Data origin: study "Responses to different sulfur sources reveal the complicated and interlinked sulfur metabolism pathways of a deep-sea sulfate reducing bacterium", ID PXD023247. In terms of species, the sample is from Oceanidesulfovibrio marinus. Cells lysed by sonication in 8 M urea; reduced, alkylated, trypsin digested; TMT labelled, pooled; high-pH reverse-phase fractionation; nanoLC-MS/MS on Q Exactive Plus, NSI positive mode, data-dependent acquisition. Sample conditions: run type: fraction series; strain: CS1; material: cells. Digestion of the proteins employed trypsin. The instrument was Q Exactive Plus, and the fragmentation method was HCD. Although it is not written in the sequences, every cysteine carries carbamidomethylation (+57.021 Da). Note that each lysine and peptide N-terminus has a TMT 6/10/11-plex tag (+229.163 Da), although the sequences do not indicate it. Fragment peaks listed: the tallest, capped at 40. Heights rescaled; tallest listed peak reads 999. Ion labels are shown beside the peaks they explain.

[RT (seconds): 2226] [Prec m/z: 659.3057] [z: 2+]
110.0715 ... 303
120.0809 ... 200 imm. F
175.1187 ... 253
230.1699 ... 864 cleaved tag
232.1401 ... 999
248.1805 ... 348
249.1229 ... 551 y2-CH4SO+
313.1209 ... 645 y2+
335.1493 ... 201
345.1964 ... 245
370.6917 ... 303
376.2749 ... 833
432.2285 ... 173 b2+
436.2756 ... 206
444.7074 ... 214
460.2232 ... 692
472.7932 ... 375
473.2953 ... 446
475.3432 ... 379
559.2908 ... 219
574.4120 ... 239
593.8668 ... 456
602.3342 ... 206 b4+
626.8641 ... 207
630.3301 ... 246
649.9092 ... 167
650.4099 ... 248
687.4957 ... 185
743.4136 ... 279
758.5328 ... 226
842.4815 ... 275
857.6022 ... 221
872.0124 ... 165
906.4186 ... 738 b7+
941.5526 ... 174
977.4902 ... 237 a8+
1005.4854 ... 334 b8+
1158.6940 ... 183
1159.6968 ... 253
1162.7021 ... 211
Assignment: SDLGCSGVM[+15.9949]F
P(correct): 60%
Could also be: anything else - 40%
Neutral mass: 1316.597 Da